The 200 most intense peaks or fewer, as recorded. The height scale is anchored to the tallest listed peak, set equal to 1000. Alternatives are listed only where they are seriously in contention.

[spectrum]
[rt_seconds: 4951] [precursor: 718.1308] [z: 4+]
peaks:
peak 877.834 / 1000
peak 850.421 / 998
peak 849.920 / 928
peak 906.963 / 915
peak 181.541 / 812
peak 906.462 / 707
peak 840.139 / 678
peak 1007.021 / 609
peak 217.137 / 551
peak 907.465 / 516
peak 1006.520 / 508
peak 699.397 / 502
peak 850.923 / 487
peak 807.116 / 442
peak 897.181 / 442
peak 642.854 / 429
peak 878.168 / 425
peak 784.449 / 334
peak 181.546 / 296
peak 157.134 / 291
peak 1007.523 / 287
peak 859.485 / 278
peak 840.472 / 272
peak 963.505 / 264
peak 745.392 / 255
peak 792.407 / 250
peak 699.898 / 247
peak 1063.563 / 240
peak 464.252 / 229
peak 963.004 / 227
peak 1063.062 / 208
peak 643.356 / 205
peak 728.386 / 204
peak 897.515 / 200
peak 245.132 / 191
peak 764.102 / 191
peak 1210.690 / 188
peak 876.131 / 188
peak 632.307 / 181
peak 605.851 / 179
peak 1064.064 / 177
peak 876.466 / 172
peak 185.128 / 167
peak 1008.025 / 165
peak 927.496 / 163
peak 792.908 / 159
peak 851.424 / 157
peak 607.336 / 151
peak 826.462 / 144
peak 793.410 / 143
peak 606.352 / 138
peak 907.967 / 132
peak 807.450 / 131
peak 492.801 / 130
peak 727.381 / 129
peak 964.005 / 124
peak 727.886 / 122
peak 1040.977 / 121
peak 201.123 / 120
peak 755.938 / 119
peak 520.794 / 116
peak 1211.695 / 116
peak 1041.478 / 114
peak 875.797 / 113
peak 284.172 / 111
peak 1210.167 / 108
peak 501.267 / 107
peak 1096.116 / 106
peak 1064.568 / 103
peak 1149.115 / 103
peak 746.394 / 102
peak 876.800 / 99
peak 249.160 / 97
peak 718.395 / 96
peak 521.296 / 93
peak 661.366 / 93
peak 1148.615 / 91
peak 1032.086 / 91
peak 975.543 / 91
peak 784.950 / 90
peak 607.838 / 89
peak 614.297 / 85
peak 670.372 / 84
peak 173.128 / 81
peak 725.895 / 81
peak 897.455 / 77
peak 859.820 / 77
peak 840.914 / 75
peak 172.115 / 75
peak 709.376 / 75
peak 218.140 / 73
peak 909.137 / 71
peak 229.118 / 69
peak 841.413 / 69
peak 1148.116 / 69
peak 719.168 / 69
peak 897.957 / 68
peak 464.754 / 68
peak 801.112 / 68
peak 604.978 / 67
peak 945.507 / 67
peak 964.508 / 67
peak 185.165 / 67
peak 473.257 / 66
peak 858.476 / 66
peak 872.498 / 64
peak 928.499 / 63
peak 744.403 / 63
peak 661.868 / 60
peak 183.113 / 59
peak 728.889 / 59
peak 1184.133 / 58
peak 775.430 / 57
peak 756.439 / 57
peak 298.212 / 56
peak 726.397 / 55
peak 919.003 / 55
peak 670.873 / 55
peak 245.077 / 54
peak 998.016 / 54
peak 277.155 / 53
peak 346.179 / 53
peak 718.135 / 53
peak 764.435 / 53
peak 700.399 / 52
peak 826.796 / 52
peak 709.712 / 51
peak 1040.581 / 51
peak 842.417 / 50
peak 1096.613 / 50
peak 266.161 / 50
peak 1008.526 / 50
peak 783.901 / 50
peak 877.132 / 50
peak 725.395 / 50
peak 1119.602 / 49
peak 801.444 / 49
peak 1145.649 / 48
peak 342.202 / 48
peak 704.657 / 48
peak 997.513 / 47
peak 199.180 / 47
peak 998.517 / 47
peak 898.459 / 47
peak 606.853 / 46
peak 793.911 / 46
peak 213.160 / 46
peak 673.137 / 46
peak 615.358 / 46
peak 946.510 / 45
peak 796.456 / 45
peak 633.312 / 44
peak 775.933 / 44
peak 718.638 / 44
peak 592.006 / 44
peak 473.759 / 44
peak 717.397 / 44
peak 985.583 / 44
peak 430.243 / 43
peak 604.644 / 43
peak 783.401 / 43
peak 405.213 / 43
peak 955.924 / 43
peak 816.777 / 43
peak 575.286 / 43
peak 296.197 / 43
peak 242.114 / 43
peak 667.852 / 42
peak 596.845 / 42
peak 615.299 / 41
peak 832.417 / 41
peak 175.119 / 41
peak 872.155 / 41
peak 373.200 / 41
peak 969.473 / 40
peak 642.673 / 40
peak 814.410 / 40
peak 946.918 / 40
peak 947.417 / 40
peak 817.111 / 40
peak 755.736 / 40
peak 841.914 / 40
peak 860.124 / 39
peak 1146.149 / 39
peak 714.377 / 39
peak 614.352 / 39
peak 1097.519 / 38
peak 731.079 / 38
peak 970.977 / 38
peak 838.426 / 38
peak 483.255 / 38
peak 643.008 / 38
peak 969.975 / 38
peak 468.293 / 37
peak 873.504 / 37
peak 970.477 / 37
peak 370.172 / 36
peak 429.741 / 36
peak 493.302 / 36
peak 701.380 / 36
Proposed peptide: MITSAAGIISLLDEDEPQLKEFALHK (99%)
Modified residues: none | Error: -0.1 ppm | Backbone bonds with an ion: 17 of 25 | Protein match: 26S proteasome non-ATPase regulatory subunit 1 (PSMD1, Q99460) | Measured neutral mass: 2868.494 Da
Labelled peaks: 217.137: a2+, 218.140: a2+ 13C, 245.132: b2+, 266.161: y2-H2O+, 284.172: y2+, 342.202: int LLD, 346.179: b3+, 405.213: int KEF, 468.293: y4+, 575.286: b6+, 596.845: y10-H2O++, 604.644: y15+++, 604.978: y15+++ 13C, 605.851: y10++, 606.352: y10++ 13C, 606.853: y10++ 13C2, 614.297: b7-H2O+, 615.299: b7-H2O+ 13C, 615.358: y5+, 632.307: b7+, 633.312: b7+ 13C, 661.366: y11-H2O++, 661.868: y11-H2O++ 13C, 670.372: y11++, 670.873: y11++ 13C, 717.397: a8+, 718.135: parent++++, 727.381: b8-H2O+, 744.403: y6+, 745.392: b8+, 746.394: b8+ 13C, 783.401: y13-H2O++, 783.901: y13-H2O++ 13C, 792.407: y13++, 792.908: y13++ 13C, 793.410: y13++ 13C2, 793.911: y13++ 13C3, 840.914: y14-H2O++, 841.413: y14-H2O++ 13C, 841.914: y14-H2O++ 13C2, 842.417: y14-H2O++ 13C3, 849.920: y14++, 850.421: y14++ 13C, 850.923: y14++ 13C2, 851.424: y14++ 13C3, 858.476: b9+, 875.797: y24+++, 876.131: y24+++ 13C, 876.466: y24+++ 13C2, 876.800: y24+++ 13C3, 897.455: y15-H2O++, 897.957: y15-H2O++ 13C, 898.459: y15-H2O++ 13C2, 906.462: y15++, 906.963: y15++ 13C, 907.465: y15++ 13C2, 907.967: y15++ 13C3, 927.496: b10-H2O+, 928.499: b10-H2O+ 13C, 945.507: b10+, 946.510: b10+ 13C, 963.004: y16++, 963.505: y16++ 13C, 964.005: y16++ 13C2, 964.508: y16++ 13C3, 985.583: y8+, 997.513: y17-H2O++, 998.016: y17-H2O++ 13C, 998.517: y17-H2O++ 13C2, 1006.520: y17++, 1007.021: y17++ 13C, 1007.523: y17++ 13C2, 1008.025: y17++ 13C3, 1040.581: b11-H2O+, 1063.062: y18++, 1063.563: y18++ 13C, 1064.064: y18++ 13C2, 1064.568: y18++ 13C3, 1119.602: y19++, 1148.116: y20++, 1148.615: y20++ 13C, 1149.115: y20++ 13C2, 1210.690: y10+, 1211.695: y10+ 13C

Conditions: The sample was sourced from Homo sapiens. Sample conditions: strain: HCT116; material: cells; genotype: RPN11 biotin-TEV tagged knock-in; treatment: in situ SDA UV crosslinking. Proteins were cut into peptides with trypsin. Instrument | Orbitrap Eclipse.